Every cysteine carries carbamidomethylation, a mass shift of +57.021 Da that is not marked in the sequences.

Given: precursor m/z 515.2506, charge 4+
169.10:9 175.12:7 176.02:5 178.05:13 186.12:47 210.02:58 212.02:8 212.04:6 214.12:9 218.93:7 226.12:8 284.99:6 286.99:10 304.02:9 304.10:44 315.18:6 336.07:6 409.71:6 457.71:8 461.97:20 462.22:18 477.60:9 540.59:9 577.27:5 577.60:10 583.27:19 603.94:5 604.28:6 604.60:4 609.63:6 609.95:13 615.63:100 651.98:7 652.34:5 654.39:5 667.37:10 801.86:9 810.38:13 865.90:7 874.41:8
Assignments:
y1: 175.12
a2: 186.12
b2: 214.12
int. PQ: 226.12
y14++++: 461.97
y14++++ M+1: 462.22
y12+++: 540.59
y13+++: 583.27
y14+++: 615.63
y12-NH3++: 801.86
y12++: 810.38
y13-NH3++: 865.90
y13++: 874.41
Rank 1: NVPQGETEREYFNRYR, 0.90
PTMs: none
Molecular formula: C89H132N28O29
Calculated monoisotopic mass: 2056.9715 Da
Mass error: +0.9 ppm
Share of listed intensity explained: 49%
Backbone bonds with an ion: 4 of 15
Residues whose order the peaks leave open: N1-V2, G5-Y15

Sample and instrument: The study covers Homo sapiens and Mus musculus. The peptides result from digestion with trypsin. The mass spectrometer was Q Exactive.